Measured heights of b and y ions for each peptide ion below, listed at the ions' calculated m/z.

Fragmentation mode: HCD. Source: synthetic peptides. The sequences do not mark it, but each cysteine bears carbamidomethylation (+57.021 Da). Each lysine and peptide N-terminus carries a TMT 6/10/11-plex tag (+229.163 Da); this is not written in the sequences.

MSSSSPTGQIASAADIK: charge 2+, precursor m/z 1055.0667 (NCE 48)
361.211 94 b1
376.276 99 y1
448.243 73 b2
489.360 100 y2
535.275 66 b3
604.387 15 y3
622.307 69 b4
675.424 12 y4
709.339 71 b5
746.461 5 y5
833.493 8 y6
904.530 8 y7
907.439 12 b7
964.461 11 b8
1092.519 16 b9
1205.603 4 b10
1276.641 2 b11

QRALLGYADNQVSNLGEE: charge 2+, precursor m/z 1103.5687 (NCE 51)
148.060 31 y1
358.229 89 b1
514.330 44 b2
585.367 20 b3
609.346 100 b9++
666.367 27 b10++
698.451 22 b4
811.535 13 b5
868.557 35 b6
1031.620 13 b7
1217.684 29 b9
1331.727 7 b10

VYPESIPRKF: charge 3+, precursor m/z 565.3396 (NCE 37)
329.239 50 b1
388.753 18 y4++
445.295 5 y5++
488.811 82 y6++
492.302 87 b2
523.344 23 y2
553.332 4 y7++
586.337 10 b8++
601.858 71 y8++
683.390 100 y9++
718.397 69 b4
776.498 12 y4
805.429 79 b5
889.582 4 y5
918.513 13 b6
976.614 5 y6
1105.657 6 y7
1202.709 38 y8
1365.773 8 y9

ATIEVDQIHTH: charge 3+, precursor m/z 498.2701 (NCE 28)
156.077 7 y1
197.595 2 y3++
254.137 1 y4++
257.124 9 y2
301.207 2 b1
318.167 2 y5++
375.680 7 y6++
394.183 16 y3
402.255 24 b2
425.214 7 y7++
507.267 12 y4
515.339 47 b3
618.843 2 b9++
635.326 9 y5
644.382 100 b4
669.367 2 b10++
743.450 13 b5
750.353 36 y6
849.421 16 y7
858.477 16 b6
978.464 3 y8
986.536 9 b7
1099.620 3 b8

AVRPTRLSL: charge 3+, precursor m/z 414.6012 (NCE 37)
132.102 35 y1
219.134 37 y2
278.692 85 b3++
301.207 92 b1
327.218 4 b4++
343.713 10 y6++
377.742 14 b5++
400.276 67 b2
421.764 6 y7++
455.793 9 b6++
471.298 20 y8++
488.319 15 y4
589.367 23 y5
686.420 100 y6

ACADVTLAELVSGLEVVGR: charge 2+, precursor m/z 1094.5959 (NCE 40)
175.119 18 y1
232.140 8 y2
301.207 31 b1
331.209 7 y3
430.277 22 y4
458.267 2 y9++
461.238 24 b2
532.275 9 b3
559.320 4 y5
647.302 100 b4
672.404 4 y6
729.425 10 y7
746.370 29 b5
816.457 14 y8
847.418 37 b6
915.526 10 y9
960.502 22 b7
1028.610 23 y10
1031.539 20 b8
1157.652 13 y11
1160.582 32 b9
1228.690 22 y12
1273.666 11 b10
1341.774 17 y13
1372.734 5 b11
1442.821 23 y14
1459.766 1 b12
1516.788 1 b13
1541.890 35 y15
1629.872 1 b14
1656.917 10 y16
1727.954 6 y17
1887.984 8 y18

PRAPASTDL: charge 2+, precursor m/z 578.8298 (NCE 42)
132.102 21 y1
247.129 26 y2
326.211 9 b4++
348.177 5 y3
361.729 18 b5++
405.245 20 b6++
455.769 15 b7++
483.324 11 b2
513.282 100 b8++
603.298 6 y6
722.451 13 b5
809.483 10 b6
1025.558 11 b8

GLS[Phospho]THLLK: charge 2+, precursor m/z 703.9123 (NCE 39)
287.192 55 b1
370.255 3 y4++
376.276 100 y1
400.276 36 b2
489.360 71 y2
602.444 46 y3
739.503 21 y4
840.550 9 y5

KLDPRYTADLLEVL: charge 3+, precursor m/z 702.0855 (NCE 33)
132.102 12 y1
231.170 26 y2
360.213 1 y3
408.273 89 b3++
587.428 1 b1
702.424 39 b8++
759.938 28 b9++
815.539 100 b3
816.480 53 b10++
873.022 36 b11++
937.543 86 b12++
987.077 7 b13++
1289.710 7 y11